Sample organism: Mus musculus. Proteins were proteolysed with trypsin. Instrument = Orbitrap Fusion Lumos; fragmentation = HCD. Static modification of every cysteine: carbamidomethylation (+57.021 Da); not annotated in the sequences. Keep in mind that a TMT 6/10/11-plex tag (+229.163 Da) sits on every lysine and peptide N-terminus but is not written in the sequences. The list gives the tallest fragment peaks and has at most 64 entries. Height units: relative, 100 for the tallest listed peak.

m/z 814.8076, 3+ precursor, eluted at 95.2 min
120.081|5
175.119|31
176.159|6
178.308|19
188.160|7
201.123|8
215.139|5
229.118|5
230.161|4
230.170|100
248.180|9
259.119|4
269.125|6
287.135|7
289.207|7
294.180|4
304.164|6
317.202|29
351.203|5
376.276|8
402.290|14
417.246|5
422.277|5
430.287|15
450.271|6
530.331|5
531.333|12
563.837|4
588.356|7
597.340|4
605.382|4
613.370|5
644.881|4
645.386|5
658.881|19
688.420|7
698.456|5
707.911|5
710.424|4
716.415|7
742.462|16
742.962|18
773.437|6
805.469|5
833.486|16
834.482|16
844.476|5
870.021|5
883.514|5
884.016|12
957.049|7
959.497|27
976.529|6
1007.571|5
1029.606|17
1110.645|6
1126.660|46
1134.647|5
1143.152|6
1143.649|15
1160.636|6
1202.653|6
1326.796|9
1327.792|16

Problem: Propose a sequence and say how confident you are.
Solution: SITGQGADKPPVGVFIIER [99%]

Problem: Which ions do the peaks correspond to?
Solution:
y1: 175.12
y2: 304.16
y3: 417.25
y4: 530.33
y7: 833.49
y9: 1029.61
y10: 1126.66
y10++: 563.84
y11++: 742.46
b1: 317.20
b2: 430.29
b3: 531.33
b4: 588.36
b5: 716.42
b6: 773.44
b7: 844.48
b8: 959.50
b9++: 658.88
b12++: 805.47
b14++: 883.51
b15++: 957.05
b18++: 1134.65
y2-NH3: 287.14
a1: 289.21
a2: 402.29
a5: 688.42
internal IT: 215.14
internal PPV: 294.18
internal PPVG: 351.20
internal PPVGV: 450.27
internal PPVGVF: 597.34
internal PVGVFI: 613.37
imm(F): 120.08
tag ion: 230.17
y11++ isotope: 742.96

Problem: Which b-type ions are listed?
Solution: b1, b2, b3, b4, b5, b6, b7, b8, b9, b12, b14, b15 and b18.

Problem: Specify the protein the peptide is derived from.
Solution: Cadherin-1 (Cdh1, P09803), residues 193 to 211.

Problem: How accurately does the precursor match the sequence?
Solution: -1.6 ppm, based on a calculated m/z of 814.8089.

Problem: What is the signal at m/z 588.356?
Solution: The ion b4 accounts for m/z 588.356: the first 4 residues (SITG), charge 1+.